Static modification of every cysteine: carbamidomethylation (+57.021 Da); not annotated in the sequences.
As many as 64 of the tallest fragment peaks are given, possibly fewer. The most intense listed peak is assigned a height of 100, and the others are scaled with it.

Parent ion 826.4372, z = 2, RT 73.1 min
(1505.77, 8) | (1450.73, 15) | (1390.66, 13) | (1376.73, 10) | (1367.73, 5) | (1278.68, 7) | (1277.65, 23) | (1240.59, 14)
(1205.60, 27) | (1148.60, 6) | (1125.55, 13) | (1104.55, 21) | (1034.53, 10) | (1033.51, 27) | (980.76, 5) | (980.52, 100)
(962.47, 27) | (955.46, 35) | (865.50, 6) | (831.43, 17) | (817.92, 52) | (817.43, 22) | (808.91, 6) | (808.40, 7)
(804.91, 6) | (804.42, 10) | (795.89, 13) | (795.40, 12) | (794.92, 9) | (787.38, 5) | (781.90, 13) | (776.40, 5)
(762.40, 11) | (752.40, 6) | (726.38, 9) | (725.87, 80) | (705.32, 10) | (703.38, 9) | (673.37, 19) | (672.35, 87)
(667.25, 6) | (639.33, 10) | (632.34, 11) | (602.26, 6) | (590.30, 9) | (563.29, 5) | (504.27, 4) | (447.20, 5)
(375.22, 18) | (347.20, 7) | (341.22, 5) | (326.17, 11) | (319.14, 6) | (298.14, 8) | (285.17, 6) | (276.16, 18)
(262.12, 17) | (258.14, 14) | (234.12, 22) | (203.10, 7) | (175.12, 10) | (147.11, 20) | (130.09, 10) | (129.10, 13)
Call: QRGPLAELDPAEVEK
Est. probability: 99%
Calculated monoisotopic mass: 1650.8577 Da
Precursor mass error: +1.3 ppm
Order taken from the database: G3-E7, P10-A11
Marked peaks:
(1505.77, 8) "b14" | (1450.73, 15) "n/a" | (1390.66, 13) "n/a" | (1376.73, 10) "b13" | (1367.73, 5) "n/a" | (1278.68, 7) "n/a" | (1277.65, 23) "b12" | (1240.59, 14) "n/a"
(1205.60, 27) "n/a" | (1148.60, 6) "b11" | (1125.55, 13) "n/a" | (1104.55, 21) "n/a" | (1034.53, 10) "n/a" | (1033.51, 27) "n/a" | (980.76, 5) "n/a" | (980.52, 100) "b9"
(962.47, 27) "n/a" | (955.46, 35) "n/a" | (865.50, 6) "b8" | (831.43, 17) "n/a" | (817.92, 52) "p-NH3++" | (817.43, 22) "p-H2O++" | (808.91, 6) "n/a" | (808.40, 7) "n/a"
(804.91, 6) "n/a" | (804.42, 10) "n/a" | (795.89, 13) "n/a" | (795.40, 12) "n/a" | (794.92, 9) "n/a" | (787.38, 5) "y7" | (781.90, 13) "n/a" | (776.40, 5) "n/a"
(762.40, 11) "y14++" | (752.40, 6) "b7" | (726.38, 9) "n/a" | (725.87, 80) "n/a" | (705.32, 10) "n/a" | (703.38, 9) "n/a" | (673.37, 19) "n/a" | (672.35, 87) "y6"
(667.25, 6) "n/a" | (639.33, 10) "b12++" | (632.34, 11) "n/a" | (602.26, 6) "n/a" | (590.30, 9) "n/a" | (563.29, 5) "n/a" | (504.27, 4) "y4" | (447.20, 5) "n/a"
(375.22, 18) "y3" | (347.20, 7) "n/a" | (341.22, 5) "n/a" | (326.17, 11) "int. LDP" | (319.14, 6) "n/a" | (298.14, 8) "int. PAE" | (285.17, 6) "b2" | (276.16, 18) "y2"
(262.12, 17) "n/a" | (258.14, 14) "y2-H2O" | (234.12, 22) "n/a" | (203.10, 7) "n/a" | (175.12, 10) "n/a" | (147.11, 20) "y1" | (130.09, 10) "y1-NH3" | (129.10, 13) "y1-H2O"

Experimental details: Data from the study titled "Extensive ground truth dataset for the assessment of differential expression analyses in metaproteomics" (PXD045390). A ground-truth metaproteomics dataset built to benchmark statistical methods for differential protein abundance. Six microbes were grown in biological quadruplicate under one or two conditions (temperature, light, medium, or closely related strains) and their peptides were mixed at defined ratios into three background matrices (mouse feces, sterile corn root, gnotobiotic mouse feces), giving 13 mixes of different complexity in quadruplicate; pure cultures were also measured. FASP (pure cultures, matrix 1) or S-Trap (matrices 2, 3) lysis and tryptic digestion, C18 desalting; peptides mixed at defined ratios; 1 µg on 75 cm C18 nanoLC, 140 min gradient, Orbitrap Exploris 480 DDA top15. Enzyme used for proteolysis: trypsin. MS instrument: Orbitrap Exploris 480 | fragmentation: HCD.